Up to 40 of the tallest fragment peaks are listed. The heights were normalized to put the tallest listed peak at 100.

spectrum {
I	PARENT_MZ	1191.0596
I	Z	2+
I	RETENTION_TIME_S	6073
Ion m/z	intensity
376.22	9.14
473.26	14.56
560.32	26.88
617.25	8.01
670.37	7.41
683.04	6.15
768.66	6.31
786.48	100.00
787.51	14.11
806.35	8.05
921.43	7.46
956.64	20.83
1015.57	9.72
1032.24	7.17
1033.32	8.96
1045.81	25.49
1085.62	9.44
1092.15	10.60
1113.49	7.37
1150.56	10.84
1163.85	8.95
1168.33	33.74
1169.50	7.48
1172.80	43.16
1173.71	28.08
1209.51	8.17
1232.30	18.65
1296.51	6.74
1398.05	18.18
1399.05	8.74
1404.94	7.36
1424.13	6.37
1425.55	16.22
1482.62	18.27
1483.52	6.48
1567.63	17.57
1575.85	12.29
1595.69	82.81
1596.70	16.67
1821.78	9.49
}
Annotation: 376.22 = y1 +K[TMT6plex]; 473.26 = y2 +P; 560.32 = y3 +S; 786.48 = y5 +PE; 956.64 = y7 +GI; 1085.62 = y8 +E; 1172.80 = y9 +S; 921.43 = b5; 1209.51 = b7 +C[Carbamidomethyl]Q; 1296.51 = b8 +S; 1425.55 = b9 +E; 1482.62 = b10 +G; 1595.69 = b11 +I; 1821.78 = b13 +PE; 768.66 = y5-H2O; 1567.63 = a11; 787.51 = y5 M+1; 1173.71 = y9 M+1; 1483.52 = b10 M+1; 1596.70 = b11 M+1
Interpretation: [TMT6plex]-IC[Carbamidomethyl]EC[Carbamidomethyl]EC[Carbamidomethyl]QSEGIPESPK[TMT6plex]
Match probability: 99%
Modifications: a TMT 6/10/11-plex tag on the N-terminus, carbamidomethylation on C2, carbamidomethylation on C4, carbamidomethylation on C6 and a TMT 6/10/11-plex tag on K16
Chemical formula: C92[13C]8H163N23[15N]2O35S3
Theoretical neutral mass: 2380.1115 Da
Error: -2.9 ppm
Intensity explained: 67%
Cleavages seen: 9 of 15
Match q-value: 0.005
Protein: Integrin beta-1 (ITGB1, P05556)
Taxon: Homo sapiens
Observed mass: 2380.105 Da
Termini: one end was not made by the enzyme

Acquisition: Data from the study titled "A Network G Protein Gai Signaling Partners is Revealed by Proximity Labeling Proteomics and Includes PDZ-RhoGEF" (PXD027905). Material from Homo sapiens was analysed. enzyme=trypsin. Precursors were fragmented using CID; instrument: Orbitrap Fusion. Fragment masses are of low resolution, good to about 0.5 m/z.